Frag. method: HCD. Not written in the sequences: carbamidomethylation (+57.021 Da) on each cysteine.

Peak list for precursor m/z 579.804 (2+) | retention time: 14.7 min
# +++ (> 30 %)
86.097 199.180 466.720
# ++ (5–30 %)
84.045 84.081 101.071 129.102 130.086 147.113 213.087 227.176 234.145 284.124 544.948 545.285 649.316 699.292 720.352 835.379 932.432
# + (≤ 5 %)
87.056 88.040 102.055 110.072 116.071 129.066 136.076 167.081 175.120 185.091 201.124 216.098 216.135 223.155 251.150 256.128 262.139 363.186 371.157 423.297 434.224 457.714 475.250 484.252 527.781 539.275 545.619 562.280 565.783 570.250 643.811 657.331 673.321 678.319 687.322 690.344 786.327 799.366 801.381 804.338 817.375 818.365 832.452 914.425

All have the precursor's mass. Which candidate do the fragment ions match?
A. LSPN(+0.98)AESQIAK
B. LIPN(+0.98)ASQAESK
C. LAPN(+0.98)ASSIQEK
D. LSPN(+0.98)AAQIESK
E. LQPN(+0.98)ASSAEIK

B: LIPN(+0.98)ASQAESK. The number of matched b and y ions is 2 for A, 11 for B, 1 for C, 4 for D and 1 for E.

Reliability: 0.99
Fragment ions:
84.045: imm(E-H2O)
84.081: imm(K-NH3)
86.097: imm(L/I)
101.071: imm(Q)
102.055: imm(E)
129.102: y1-H2O
130.086: y1-NH3
147.113: y1
185.091: PN(+0.98)-CO internal
199.180: a2
213.087: PN(+0.98) internal
216.098: SQ internal
216.135: y2-H2O
227.176: b2
234.145: y2
284.124: PN(+0.98)A internal
363.186: y3
371.157: PN(+0.98)AS internal
434.224: y4
457.714: y9-H2O++
466.720: y9++
562.280: y5
570.250: PN(+0.98)ASQA internal
649.316: y6
720.352: y7
817.375: y8-H2O
835.379: y8
914.425: y9-H2O
932.432: y9